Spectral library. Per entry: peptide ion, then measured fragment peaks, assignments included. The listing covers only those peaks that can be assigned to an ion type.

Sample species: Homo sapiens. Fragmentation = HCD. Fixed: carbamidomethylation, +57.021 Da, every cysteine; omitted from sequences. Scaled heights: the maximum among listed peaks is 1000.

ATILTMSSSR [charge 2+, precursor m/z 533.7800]
(668.305,1000) [y6]
(781.389,686) [y7]
(268.166,424) [b3-H2O]
(567.257,318) [y5]
(894.473,198) [y8]
(436.216,187) [y4]
(763.378,92) [y7-H2O]
(187.145,91) [int. TI-CO]
(199.181,87) [int. IL-CO]
(286.177,85) [b3]
(173.093,81) [b2]
(215.140,81) [int. TI]
(175.119,66) [y1]
(145.098,60) [a2]
(438.735,55) [y8-H2O 2+]
(155.082,52) [b2-H2O]
(382.193,51) [y7-H2O 2+]
(349.184,49) [y3]
(227.176,48) [int. IL]
(650.298,40) [y6-H2O]
(876.464,25) [y8-H2O]
(328.223,24) [int. TIL]
(245.126,21) [y2-NH3]
(419.187,21) [y4-NH3]
(325.652,21) [y6-H2O 2+]
(262.152,20) [y2]
(310.213,20) [int. TIL-H2O]
Assignment confidence: 90%